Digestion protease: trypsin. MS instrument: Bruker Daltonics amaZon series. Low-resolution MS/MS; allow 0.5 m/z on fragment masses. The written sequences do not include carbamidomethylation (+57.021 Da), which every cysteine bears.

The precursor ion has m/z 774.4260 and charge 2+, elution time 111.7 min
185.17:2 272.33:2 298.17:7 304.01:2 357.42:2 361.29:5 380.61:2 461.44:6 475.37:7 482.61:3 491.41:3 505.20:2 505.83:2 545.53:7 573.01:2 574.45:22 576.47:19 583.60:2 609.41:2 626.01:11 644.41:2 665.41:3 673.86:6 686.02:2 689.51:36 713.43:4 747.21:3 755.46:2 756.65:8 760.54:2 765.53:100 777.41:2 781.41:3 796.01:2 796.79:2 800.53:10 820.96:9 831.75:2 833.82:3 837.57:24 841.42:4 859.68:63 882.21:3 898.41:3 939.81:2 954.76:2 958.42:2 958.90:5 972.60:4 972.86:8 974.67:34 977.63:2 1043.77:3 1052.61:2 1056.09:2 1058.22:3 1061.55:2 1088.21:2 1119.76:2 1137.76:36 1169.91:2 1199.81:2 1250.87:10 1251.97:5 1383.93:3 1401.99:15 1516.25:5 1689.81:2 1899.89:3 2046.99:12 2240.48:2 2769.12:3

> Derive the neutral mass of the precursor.
It is 1546.837 Da, since (m/z − 1.00728) × 2 gives that value.

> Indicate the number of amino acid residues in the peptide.
Residues: 14.

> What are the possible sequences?
1. IAIIYDSPVTNTIK - 99%

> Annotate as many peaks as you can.
765.53 = prec-H2O(2+); 859.68 = y8; 1137.76 = y10; 689.51 = b6; 974.67 = y9; 574.45 = b5; 576.47 = y5; 1401.99 = b13; 626.01 = y11(2+); 1250.87 = y11; 972.86 = b9; 298.17 = b3; 475.37 = y4; 1251.97 = y11+i; 361.29 = y3; 841.42 = y8-H2O; 1383.93 = b13-H2O; 1169.91 = b11-H2O; 954.76 = b9-H2O; 185.17 = b2; 755.46 = y7-NH3; 1119.76 = y10-H2O

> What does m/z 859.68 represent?
The peak at m/z 859.68 is assigned to y8, which represents the last 8 residues (SPVTNTIK), charge 1+.

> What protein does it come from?
Propionate-CoA ligase (prpE2, A0A975BCD6), residues 73 to 86.

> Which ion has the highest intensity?
Assignment for m/z 765.53: prec-H2O(2+), i.e. the whole peptide after loss of water.

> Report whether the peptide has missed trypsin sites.
No.